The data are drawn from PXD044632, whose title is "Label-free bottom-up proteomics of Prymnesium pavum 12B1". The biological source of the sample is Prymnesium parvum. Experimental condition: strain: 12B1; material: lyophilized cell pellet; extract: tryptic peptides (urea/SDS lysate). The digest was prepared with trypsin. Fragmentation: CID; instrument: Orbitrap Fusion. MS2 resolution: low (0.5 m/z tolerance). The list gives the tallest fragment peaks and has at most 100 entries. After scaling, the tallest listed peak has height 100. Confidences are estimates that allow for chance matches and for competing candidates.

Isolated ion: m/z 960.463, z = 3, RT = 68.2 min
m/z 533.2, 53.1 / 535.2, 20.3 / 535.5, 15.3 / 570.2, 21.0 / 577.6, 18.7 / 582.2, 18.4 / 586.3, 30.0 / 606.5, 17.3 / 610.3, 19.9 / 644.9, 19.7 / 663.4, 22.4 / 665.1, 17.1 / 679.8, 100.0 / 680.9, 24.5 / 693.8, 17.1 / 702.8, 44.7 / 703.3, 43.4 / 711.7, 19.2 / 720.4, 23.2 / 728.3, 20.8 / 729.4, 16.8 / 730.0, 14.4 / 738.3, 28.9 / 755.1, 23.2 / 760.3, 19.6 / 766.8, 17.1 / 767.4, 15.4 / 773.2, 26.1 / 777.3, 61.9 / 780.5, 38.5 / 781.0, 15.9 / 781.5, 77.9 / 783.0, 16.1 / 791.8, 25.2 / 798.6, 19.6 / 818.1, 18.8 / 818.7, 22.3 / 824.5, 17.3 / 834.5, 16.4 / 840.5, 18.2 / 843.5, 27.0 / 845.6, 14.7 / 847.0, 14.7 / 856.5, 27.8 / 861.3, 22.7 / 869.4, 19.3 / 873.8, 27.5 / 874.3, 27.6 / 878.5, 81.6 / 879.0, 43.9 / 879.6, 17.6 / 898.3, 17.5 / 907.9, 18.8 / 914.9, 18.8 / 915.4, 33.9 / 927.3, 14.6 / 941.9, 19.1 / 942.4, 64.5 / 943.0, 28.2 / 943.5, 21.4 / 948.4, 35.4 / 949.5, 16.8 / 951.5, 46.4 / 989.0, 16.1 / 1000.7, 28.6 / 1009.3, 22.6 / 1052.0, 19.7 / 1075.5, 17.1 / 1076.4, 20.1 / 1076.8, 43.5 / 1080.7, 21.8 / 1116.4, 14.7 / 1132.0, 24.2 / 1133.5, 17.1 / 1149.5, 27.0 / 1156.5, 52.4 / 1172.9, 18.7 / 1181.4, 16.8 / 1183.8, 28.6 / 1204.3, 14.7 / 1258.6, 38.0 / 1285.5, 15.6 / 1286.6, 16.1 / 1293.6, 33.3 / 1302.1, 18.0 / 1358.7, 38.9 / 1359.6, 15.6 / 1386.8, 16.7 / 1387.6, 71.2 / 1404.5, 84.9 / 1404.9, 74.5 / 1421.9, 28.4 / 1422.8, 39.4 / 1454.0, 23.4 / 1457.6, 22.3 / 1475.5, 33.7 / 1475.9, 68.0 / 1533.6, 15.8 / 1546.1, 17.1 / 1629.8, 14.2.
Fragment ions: 535.5 (y5); 606.5 (y6 +A); 663.4 (y7 +G); 777.3 (y8 +N); 878.5 (y9 +T); 1149.5 (y12 +EAA); 1475.9 (b18); 1052.0 (b25 2+); 856.5 (b11-H2O); 874.3 (y19 2+ or b11); 1404.5 (y15 or y32 2+)
Match: AAATSGTAAATSTAATAVPSAEAATNGASTAEK
Confidence: highly likely
Modifications: none; Chemical formula: C116H195N35O50; Intensity explained: 16%; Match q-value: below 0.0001; Protein: Methyl-accepting transducer domain-containing protein (AB1Y20_023553, A0AB34JGK6); Protein positions: 662-694; Organism: Prymnesium parvum